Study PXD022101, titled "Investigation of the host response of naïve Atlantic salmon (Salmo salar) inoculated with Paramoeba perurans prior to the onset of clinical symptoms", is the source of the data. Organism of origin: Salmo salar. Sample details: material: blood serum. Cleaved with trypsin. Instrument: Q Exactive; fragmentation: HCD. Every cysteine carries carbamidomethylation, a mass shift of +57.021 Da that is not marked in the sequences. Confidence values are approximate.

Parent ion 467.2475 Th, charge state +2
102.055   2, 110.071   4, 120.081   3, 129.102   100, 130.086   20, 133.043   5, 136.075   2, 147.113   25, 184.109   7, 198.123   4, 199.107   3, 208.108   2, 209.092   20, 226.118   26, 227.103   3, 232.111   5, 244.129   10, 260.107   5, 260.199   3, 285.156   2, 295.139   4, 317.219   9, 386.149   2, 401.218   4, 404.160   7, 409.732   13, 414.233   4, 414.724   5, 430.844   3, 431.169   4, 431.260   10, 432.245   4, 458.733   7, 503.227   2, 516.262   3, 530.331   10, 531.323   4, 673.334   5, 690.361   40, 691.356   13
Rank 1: DKCVNGLK (prob. 90%)
PTMs: only the fixed ones; Elemental formula: C38H68N12O13S; Precursor mass error: +5.9 ppm; Explained intensity: 80%; Bond coverage: 7 of 7; Source protein: Complement C5 isoform X1 (c5, A0A1S3PRG9); Residues: 569-576; Species: Salmo salar; Measured neutral mass: 932.480 Da
Annotated peaks: y_1 (147.113), y_2 (260.199), y_3 (317.219), y_4 (431.260), y_5 (530.331), y_6 (690.361), y_7++ (409.732), b_2 (244.129), b_3 (404.160), b_4 (503.227), y_1-H2O (129.102), y_1-NH3 (130.086), y_4-NH3 (414.233), y_6-NH3 (673.334), y_7-NH3++ (401.218), b_2-H2O (226.118), b_2-NH3 (227.103), b_3-H2O (386.149), precursor-NH3++ (458.733), CV-CO internal (232.111), CV internal (260.107), NGL internal (285.156), CVNG internal (431.169), C(cam) immonium (133.043)